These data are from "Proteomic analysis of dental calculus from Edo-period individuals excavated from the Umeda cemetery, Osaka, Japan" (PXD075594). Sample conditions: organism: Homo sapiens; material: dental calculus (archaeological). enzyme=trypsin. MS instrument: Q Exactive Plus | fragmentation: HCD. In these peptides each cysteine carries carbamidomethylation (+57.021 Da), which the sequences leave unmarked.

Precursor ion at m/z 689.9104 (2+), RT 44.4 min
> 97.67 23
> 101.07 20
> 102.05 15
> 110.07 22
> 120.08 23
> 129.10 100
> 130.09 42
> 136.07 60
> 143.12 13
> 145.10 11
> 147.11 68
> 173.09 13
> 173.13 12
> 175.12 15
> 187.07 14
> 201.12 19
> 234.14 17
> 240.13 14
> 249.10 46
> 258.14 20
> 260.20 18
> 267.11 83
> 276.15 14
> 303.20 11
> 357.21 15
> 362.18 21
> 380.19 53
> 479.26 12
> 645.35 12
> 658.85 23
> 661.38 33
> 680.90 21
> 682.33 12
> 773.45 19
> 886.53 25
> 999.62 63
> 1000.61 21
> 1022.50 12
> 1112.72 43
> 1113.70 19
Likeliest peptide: EHILLSRQVGVK (90%)
Modified residues: none
Calculated monoisotopic mass: 1377.8092 Da
Mass error: -2.2 ppm
Bonds covered: 6 of 11
Precursor neutral mass: 1377.806 Da
Order not fixed by the main ion series: E1-H2, S6-V9, G10-V11
Explained peaks: 147.11 y1 | 303.20 y3 | 773.45 y7 | 886.53 y8 | 999.62 y9 | 1112.72 y10 | 267.11 b2 | 380.19 b3 | 129.10 y1-H2O | 130.09 y1-NH3 | 249.10 b2-H2O | 362.18 b3-H2O | 102.05 a1 | 680.90 parent-H2O++ | 173.13 internal LS-CO | 201.12 internal LS | 101.07 imm(Q) | 110.07 imm(H)